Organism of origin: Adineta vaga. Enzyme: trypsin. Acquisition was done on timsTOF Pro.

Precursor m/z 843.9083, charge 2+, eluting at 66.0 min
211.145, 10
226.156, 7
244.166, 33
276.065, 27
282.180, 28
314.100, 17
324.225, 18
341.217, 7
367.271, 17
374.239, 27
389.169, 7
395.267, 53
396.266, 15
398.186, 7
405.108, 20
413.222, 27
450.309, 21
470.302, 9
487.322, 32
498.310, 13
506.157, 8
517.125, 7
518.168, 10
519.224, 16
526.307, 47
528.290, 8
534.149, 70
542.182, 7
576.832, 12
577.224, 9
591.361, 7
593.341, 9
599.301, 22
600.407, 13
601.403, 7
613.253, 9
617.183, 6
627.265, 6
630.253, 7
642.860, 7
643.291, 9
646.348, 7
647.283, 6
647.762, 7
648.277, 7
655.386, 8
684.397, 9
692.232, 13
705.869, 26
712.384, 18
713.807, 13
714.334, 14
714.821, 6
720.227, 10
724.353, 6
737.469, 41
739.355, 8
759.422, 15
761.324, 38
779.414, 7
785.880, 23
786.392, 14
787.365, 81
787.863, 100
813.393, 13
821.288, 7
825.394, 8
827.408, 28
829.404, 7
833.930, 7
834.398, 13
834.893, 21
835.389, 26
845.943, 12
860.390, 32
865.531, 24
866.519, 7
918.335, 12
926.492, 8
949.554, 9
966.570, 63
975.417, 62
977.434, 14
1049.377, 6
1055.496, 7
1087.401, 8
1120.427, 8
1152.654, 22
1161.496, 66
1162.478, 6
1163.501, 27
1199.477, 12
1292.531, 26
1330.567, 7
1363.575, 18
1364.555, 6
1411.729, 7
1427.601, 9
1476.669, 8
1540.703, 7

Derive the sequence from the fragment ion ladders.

Precursor m/z = 843.9083, charge = 2+, neutral mass = 1685.802 Da.

y series (read from the C-terminus; start 19.018, water plus a proton):
y2 244.166: +225.148 = a gap that could be K + P
y4 519.224: +275.058 = a gap that could be C(+57.02) + D
y5 647.283: +128.059 = Q
y6 761.324: +114.041 = N
y7 860.390: +99.066 = V
y8 975.417: +115.027 = D
y9 1161.496: +186.079 = W
y10 1292.531: +131.035 = M
y11 1363.575: +71.044 = A
y12 1476.669: +113.094 = L/I
How far from the last y ion to MH+? 210.14 = a gap that could be L/I + P

b ions read from the N-terminal end; the starting point is a proton (1.007):
b2 211.145: +210.138 = a gap that could be L/I + P
b3 324.225: +113.080 = L/I
b4 395.267: +71.042 = A
b5 526.307: +131.040 = M
b6 712.384: +186.077 = W
b7 827.408: +115.024 = D
b8 926.492: +99.084 = V
b? 1540.703: +614.211 = a gap, left open
Gap between the last b ion and the whole peptide (MH+, less water): 128.10 = K

b 1540.703 plus y 244.166 differs from the neutral mass plus two protons by 97.05 = P

Putting the steps together: <210.138>LAMWDVNQ<275.058>PK. This is not a full sequence. L stands for leucine or isoleucine, which have the same mass.

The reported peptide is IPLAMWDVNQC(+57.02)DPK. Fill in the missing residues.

The gap of 210.138 is IP, calculated 210.137.
The gap of 275.058 is C(+57.02)D, calculated 275.058.
Calculated mass 1685.791 Da; observed 1685.802 Da.

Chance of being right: 99%
Identified fragments: y13++ iso1 787.863 | y13++ 787.365 | y9+ 1161.496 | y8+ 975.417 | b4+ 395.267 | b5+ 526.307 | y6+ 761.324 | y2+ 244.166 | y7+ 860.390 | int(PLA) 282.180 | b7+ 827.408 | int(PLAM) 413.222 | y10+ 1292.531 | parent-NH3++ 835.389 | int(PLAMW) 599.301 | parent-H2O++ 834.893 | b6+ 712.384 | b3+ 324.225 | y11+ 1363.575 | a4+ 367.271 | y4+ 519.224 | int(PLAMWD) 714.334 | a5+ 498.310 | b2+ 211.145 | int(NQC(+57.02)D) 518.168 | y12+ 1476.669 | b8+ 926.492 | y5-NH3+ 630.253 | b13+ 1540.703 | y2-H2O+ 226.156 | y5+ 647.283